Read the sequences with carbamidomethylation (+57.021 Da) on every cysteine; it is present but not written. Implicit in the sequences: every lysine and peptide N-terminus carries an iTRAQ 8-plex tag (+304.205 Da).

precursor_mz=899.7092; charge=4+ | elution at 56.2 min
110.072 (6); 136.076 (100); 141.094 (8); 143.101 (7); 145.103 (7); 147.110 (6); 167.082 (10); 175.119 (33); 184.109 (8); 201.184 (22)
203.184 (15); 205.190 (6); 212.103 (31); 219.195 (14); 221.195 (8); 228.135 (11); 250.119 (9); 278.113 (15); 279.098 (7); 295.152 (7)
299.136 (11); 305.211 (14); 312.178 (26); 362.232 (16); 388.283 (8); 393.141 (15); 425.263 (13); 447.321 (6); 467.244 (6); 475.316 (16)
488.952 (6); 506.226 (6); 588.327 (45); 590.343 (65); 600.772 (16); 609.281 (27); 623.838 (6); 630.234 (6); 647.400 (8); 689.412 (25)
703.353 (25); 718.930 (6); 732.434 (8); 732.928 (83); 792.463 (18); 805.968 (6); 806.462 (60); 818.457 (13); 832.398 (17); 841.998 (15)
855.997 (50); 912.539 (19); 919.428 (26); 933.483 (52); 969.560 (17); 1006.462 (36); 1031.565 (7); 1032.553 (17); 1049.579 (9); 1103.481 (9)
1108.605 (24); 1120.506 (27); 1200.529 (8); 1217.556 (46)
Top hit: GLDVEDVKFVINYDYPNSSEDYIHR (high, 99%)
Error: -0.4 ppm
Explained intensity: 84%
Backbone bonds with an ion: 23 of 24
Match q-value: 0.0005
Stretches of unproven order: Y13-D14
Peak labels:
ion	m/z
imm H	110.072
imm Y	136.076
y1	175.119
PN-CO internal	184.109
PN internal	212.103
IN internal	228.135
NY-CO internal	250.119
NY internal	278.113
YD internal	279.098
y2-NH3	295.152
PNS internal	299.136
tag ion	305.211
y2	312.178
b1	362.232
NYD internal	393.141
y3	425.263
a2	447.321
b2	475.316
INYD internal	506.226
y4	588.327
b3	590.343
y10-NH3²⁺	600.772
y10²⁺	609.281
PNSSED internal	630.234
DVK internal	647.400
b4	689.412
y5	703.353
b8²⁺	732.928
b9²⁺	806.462
b5	818.457
y6	832.398
b10²⁺	855.997
b11²⁺	912.539
y7	919.428
b6	933.483
b12²⁺	969.560
y8	1006.462
b7	1032.553
y9-NH3	1103.481
b14²⁺	1108.605
y9	1120.506
y10-NH3	1200.529
y10	1217.556

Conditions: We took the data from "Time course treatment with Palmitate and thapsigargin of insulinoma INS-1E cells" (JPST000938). Sample from Rattus rattus. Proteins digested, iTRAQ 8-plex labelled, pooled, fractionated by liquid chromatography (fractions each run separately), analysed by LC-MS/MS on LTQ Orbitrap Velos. The sample: material: INS-1E insulinoma cells; strain: INS-1E. Digestion of the proteins employed trypsin. Instrument used: LTQ Orbitrap Velos. Fragmentation used: HCD.